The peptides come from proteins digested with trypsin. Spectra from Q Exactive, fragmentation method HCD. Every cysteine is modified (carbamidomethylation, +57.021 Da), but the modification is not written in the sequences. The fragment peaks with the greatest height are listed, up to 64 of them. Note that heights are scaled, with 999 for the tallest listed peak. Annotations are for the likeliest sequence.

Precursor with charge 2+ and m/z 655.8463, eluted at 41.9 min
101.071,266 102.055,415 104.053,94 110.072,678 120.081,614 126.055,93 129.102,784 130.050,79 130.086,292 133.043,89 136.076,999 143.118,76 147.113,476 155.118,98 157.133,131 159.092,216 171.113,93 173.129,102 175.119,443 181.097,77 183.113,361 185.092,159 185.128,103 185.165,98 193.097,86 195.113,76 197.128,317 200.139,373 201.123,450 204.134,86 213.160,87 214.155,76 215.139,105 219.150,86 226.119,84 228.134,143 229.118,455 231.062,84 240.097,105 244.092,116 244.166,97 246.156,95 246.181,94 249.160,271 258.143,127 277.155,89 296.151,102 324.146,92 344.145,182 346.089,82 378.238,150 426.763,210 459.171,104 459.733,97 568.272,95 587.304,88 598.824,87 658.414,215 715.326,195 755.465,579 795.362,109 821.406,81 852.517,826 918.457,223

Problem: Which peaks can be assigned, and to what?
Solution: [(129.102, "y1-H2O"), (130.086, "y1-NH3"), (147.113, "y1"), (201.123, "a2"), (229.118, "b2"), (344.145, "b3"), (346.089, "internal DDD"), (378.238, "y7²⁺"), (426.763, "y8²⁺"), (459.171, "b4"), (658.414, "y6"), (755.465, "y7"), (852.517, "y8")]

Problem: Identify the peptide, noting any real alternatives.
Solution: LDDDPPPSTLLK
Certainty: 99%